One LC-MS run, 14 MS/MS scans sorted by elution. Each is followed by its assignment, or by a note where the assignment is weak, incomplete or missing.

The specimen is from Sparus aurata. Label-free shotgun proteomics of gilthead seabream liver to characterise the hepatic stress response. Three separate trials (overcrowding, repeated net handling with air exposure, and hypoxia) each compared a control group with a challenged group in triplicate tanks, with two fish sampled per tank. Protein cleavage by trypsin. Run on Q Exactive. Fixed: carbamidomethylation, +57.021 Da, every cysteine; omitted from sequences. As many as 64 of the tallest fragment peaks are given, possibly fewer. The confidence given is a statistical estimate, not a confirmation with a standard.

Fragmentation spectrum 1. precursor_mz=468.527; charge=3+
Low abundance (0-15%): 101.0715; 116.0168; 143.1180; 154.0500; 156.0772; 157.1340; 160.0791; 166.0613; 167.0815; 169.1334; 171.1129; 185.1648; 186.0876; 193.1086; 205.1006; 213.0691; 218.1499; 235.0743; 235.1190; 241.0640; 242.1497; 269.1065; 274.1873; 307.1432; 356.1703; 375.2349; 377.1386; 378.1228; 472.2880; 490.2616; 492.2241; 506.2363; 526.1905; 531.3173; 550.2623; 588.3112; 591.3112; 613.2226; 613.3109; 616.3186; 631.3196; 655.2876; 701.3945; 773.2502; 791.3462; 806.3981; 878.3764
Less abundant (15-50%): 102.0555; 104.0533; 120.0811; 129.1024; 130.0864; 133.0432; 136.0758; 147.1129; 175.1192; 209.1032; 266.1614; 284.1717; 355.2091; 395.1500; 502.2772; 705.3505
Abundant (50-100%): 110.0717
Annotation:
102.0555,imm E
104.0533,imm M
110.0717,imm H
120.0811,imm F
129.1024,y1-18
130.0864,y1-17
133.0432,a1
147.1129,y1
209.1032,internal-AH
235.1190,internal-PH
266.1614,y2-18
269.1065,internal-HM
284.1717,y2
355.2091,y3
356.1703,internal-FAH
377.1386,b3-18
378.1228,b6-18(2+)
395.1500,b3
502.2772,y4
526.1905,b4
613.2226,b5
613.3109,y5-18
631.3196,y5
773.2502,b6
791.3462,y6
878.3764,y7
Likeliest peptide: CPHMSCEFAHK
Confidence: 0.99

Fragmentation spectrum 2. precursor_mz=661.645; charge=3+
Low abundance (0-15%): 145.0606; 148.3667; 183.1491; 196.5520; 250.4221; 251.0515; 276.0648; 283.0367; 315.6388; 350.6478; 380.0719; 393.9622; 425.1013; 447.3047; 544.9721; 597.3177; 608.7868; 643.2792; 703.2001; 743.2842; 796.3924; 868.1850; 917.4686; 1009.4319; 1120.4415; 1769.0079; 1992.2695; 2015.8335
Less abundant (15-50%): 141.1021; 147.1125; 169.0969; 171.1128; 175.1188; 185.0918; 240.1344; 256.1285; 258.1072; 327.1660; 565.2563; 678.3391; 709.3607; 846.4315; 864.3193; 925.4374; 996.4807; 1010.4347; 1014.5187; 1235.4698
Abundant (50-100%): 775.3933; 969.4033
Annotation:
145.0606,b2
175.1188,y1
240.1344,internal-PAA
565.2563,y5
678.3391,y6
775.3933,y7
846.4315,y8
917.4686,y9
969.4033,b11
1014.5187,y10
Likeliest peptide: SGATAHGSDGQPAAPISTSDR
Confidence: 0.90
Apparently also in the isolation window: SPAAAESPGPPGER, 2+, precursor 661.82. Ions: b2 185.0918, b3 256.1285, b4 327.1660, y7 709.3607, y8 796.3924, y9 925.4374

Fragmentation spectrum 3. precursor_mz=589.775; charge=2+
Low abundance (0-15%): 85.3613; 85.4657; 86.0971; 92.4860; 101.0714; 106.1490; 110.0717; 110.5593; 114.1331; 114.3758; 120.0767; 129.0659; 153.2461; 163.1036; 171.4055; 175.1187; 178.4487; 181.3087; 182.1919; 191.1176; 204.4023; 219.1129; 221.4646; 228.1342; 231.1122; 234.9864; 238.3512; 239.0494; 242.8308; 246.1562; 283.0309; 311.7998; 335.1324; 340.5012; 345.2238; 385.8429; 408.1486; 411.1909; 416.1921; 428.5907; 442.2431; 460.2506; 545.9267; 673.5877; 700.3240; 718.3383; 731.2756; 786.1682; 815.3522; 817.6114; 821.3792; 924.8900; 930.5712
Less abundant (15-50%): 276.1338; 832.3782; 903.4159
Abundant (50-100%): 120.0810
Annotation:
101.0714,a2
120.0810,imm F
129.0659,b2
175.1187,y1
191.1176,internal-AF-28
219.1129,internal-AF
246.1562,y2
276.1338,b3
345.2238,y3
442.2431,y4-18
460.2506,y4
700.3240,y6-18
718.3383,y6
815.3522,y7-17
832.3782,y7
903.4159,y8
Likeliest peptide: GAFANEEDVAR
Confidence: 0.99

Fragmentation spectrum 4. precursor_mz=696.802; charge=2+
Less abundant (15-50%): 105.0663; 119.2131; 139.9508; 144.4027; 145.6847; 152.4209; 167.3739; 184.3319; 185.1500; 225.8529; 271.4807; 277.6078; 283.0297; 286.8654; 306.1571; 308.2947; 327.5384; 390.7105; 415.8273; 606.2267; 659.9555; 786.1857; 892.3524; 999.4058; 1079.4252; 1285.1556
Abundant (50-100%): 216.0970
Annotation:
216.0970,b2
306.1571,y2
892.3524,y7
Likeliest peptide: SQVWNNENDMR
Confidence: 0.90

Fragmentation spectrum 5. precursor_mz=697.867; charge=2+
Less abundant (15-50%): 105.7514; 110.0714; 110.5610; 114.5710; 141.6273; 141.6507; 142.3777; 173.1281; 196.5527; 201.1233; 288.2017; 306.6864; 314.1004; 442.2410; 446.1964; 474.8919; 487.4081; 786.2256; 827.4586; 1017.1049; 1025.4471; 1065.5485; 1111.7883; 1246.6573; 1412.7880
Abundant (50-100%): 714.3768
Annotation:
110.0714,imm H
173.1281,a2
201.1233,b2
288.2017,y2
714.3768,y6
827.4586,y7
1065.5485,y9
Likeliest peptide: SLETHLPEAELR
Confidence: 0.90

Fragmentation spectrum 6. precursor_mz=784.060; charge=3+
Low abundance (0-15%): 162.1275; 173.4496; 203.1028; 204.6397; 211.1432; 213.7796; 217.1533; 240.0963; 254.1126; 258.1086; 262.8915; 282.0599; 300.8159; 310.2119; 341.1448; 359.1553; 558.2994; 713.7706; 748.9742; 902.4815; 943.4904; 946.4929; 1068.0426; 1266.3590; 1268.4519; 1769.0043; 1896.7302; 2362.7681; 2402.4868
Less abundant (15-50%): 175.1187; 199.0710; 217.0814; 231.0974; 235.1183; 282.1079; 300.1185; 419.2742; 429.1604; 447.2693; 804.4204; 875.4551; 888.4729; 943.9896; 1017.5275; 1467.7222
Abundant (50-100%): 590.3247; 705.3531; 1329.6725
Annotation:
175.1187,y1
199.0710,b2-18
203.1028,internal-TT
211.1432,internal-PL
217.0814,b2
231.0974,internal-TE
235.1183,internal-HP
240.0963,internal-EQ-18
258.1086,internal-EQ
300.1185,b3-18
310.2119,internal-PLV
341.1448,internal-TEQ-18
359.1553,internal-TEQ
429.1604,b4-18
447.2693,internal-PLVH
590.3247,y6
705.3531,y7
804.4204,y8
875.4551,y9
888.4729,y19(2+)
943.4904,y20-18(2+)
943.9896,y20-17(2+)
946.4929,y10
1017.5275,y11
1329.6725,y15
Likeliest peptide: DTTEQPLVHPGSAAAAVDSASAVR
Confidence: 0.90

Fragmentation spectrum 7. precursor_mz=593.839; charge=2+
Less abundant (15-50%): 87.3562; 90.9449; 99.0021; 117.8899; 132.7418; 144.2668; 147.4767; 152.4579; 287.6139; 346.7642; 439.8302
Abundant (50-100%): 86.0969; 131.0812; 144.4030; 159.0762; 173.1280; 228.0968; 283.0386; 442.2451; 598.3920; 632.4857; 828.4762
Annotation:
86.0969,imm L/I
131.0812,a2
159.0762,b2
228.0968,b3-18
598.3920,y6
828.4762,y8
Likeliest peptide: SASLTEPLAGLK
Confidence: 0.90

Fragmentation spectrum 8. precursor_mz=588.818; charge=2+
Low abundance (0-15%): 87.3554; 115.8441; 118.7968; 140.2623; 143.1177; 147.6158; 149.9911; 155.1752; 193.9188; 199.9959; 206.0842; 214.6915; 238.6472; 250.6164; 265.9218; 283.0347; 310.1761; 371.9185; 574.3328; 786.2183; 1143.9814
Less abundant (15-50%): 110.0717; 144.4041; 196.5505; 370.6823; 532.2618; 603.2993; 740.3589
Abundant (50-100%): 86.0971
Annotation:
86.0971,imm L/I
110.0717,imm H
370.6823,y6(2+)
532.2618,y4
574.3328,b5
603.2993,y5
740.3589,y6
Likeliest peptide: [Gln->pyro-Glu]-QVIIHAGWNR
Confidence: 0.90

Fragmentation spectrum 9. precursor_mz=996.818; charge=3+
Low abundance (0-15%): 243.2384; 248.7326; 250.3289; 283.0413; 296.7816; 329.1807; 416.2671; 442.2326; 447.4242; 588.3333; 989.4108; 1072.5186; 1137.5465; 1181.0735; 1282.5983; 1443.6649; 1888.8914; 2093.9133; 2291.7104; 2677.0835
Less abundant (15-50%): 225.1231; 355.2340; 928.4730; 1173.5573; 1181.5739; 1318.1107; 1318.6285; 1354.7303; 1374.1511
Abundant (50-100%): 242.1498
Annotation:
225.1231,b2-17
242.1498,b2
329.1807,y3-17
355.2340,b3
442.2326,internal-IEQA
588.3333,y5
928.4730,y8
1072.5186,y10
1137.5465,y21(2+)
1374.1511,y26(2+)
Likeliest peptide: IQIASDSGGMLDRPCTLTGSPENIEQAK
Confidence: 0.90

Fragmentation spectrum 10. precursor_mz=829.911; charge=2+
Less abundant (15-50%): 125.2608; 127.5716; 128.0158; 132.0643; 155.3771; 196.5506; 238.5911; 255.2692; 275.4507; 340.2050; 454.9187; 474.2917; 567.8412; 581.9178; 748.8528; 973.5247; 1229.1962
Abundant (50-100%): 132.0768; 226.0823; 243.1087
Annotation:
226.0823,b2-17
243.1087,b2
474.2917,y4
973.5247,y9
Likeliest peptide: NQADAWNNSAIDLVK
Confidence: 0.60
Lower-ranked matches: none of these 0.40

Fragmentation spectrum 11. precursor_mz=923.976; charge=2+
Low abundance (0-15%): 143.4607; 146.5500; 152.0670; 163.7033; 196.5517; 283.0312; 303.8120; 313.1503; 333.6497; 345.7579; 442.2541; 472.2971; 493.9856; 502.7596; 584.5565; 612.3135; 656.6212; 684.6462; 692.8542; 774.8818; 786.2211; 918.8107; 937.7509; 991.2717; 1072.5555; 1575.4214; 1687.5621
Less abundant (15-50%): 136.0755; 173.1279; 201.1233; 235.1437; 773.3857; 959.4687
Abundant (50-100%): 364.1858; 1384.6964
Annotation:
136.0755,imm Y
173.1279,a2
201.1233,b2
313.1503,internal-PSGA
364.1858,b3
612.3135,internal-PSGALW
692.8542,y13(2+)
773.3857,y7
959.4687,y8
1072.5555,y9
1384.6964,y13
Likeliest peptide: TVYVPSGALWGGQDIQR
Confidence: 0.90

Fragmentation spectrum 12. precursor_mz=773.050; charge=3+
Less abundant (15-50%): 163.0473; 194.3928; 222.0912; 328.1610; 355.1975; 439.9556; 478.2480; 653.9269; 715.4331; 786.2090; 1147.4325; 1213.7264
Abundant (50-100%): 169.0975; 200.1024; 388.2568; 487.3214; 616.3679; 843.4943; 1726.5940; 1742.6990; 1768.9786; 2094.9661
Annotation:
388.2568,y3
487.3214,y4
616.3679,y5
715.4331,y6
843.4943,y7
Likeliest peptide: ESALTNEEVGSDLEQVEVLQK
Confidence: 0.90

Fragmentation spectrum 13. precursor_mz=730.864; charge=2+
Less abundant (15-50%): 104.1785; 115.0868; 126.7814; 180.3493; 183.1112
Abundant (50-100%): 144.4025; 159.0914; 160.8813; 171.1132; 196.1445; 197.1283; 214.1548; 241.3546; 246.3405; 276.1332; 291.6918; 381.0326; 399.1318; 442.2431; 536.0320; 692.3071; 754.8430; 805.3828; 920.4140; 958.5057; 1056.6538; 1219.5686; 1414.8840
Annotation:
159.0914,imm W
214.1548,a2
692.3071,y6
805.3828,y7
920.4140,y8
1219.5686,y10
Likeliest peptide: QIWIDLGMEEAR
Confidence: 0.90

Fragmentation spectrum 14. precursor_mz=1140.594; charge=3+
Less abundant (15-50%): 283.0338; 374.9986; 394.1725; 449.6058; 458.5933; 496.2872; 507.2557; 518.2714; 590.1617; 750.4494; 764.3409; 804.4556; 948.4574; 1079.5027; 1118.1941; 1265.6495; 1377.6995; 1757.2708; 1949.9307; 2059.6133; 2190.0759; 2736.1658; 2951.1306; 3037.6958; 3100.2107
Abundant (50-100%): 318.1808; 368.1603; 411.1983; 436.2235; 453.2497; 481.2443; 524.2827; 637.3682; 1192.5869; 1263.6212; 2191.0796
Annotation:
318.1808,internal-GFI
368.1603,b3
411.1983,internal-PANQ
453.2497,a4
481.2443,b4
518.2714,y4
524.2827,internal-PANQI
637.3682,internal-PANQII
764.3409,y6
948.4574,y8
1079.5027,y9
1192.5869,y10
1263.6212,y11
2190.0759,y19
2191.0796,y19 isotope
Likeliest peptide: YGFILPANQIIPTAQETWLALMAIMDHAYK
Confidence: 0.90